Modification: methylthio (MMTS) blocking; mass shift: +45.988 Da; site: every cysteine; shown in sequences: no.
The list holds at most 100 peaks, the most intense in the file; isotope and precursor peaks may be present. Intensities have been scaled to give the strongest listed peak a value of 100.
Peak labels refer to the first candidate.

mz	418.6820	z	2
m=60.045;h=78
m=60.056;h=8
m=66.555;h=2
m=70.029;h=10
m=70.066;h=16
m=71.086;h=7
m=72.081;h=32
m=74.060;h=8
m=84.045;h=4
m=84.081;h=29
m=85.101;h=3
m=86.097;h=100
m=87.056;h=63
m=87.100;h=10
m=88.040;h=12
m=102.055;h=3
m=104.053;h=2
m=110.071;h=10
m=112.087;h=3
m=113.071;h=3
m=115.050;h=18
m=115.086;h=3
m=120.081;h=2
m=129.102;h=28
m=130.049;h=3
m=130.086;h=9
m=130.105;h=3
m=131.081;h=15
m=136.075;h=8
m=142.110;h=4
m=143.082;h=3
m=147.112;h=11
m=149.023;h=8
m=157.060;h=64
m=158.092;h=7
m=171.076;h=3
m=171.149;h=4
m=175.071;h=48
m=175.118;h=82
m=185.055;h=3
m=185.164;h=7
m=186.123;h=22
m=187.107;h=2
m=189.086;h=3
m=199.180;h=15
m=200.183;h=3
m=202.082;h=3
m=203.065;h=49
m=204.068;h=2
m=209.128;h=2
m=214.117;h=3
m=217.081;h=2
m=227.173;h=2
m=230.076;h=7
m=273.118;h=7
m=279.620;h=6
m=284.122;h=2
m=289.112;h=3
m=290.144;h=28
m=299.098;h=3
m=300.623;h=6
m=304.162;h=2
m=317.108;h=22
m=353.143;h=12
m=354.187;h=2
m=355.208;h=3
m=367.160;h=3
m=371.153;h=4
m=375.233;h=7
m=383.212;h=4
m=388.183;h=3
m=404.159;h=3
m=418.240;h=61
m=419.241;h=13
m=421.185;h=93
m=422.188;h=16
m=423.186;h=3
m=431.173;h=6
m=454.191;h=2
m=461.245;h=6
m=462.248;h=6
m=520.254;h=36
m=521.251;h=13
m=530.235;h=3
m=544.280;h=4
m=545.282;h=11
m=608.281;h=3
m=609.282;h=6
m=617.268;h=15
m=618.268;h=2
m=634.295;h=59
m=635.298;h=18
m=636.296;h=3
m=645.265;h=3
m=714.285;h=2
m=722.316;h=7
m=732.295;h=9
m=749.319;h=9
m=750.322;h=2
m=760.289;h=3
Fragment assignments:
175.118: y1 +R
290.144: y2 +D
421.185: y3 +M
520.254: y4 +V
634.295: y5 +N
749.319: y6 +D
203.065: b2 +SD
317.108: b3 +N
158.092: y1-NH3
273.118: y2-NH3
404.159: y3-NH3
617.268: y5-NH3
732.295: y6-NH3
185.055: b2-H2O
299.098: b3-H2O
60.045: a1
175.071: a2
289.112: a3
186.123: internal-NV-CO
202.082: internal-DN-CO
214.117: internal-NV
230.076: internal-DN
72.081: imm(V)
87.056: imm(N)
88.040: imm(D)
104.053: imm(M)
112.087: imm(R-NH3)
204.068: b2 13C
422.188: y3 13C
618.268: y5-NH3 13C
635.298: y5 13C
636.296: y5 13C2
750.322: y6 13C
Shortlist: {"SDNVMDR": "99%"}
Modifications: none
Bond coverage: 6 of 6
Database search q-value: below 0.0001
Protein: Isoleucine--tRNA ligase, cytoplasmic (ILS1, P09436)
Protein's organism: Saccharomyces cerevisiae
Precursor neutral mass: 835.349 Da

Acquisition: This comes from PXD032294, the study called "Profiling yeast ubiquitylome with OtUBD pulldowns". Taxon: Saccharomyces cerevisiae. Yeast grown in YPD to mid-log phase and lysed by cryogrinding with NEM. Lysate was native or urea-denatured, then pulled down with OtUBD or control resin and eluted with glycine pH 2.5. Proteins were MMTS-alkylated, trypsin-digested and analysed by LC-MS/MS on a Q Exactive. Conditions of this sample: material: whole cell lysate, affinity pulldown eluate; medium: YPD; time: mid-exponential phase. Protease used: trypsin. Measurements were performed with Q Exactive as the instrument.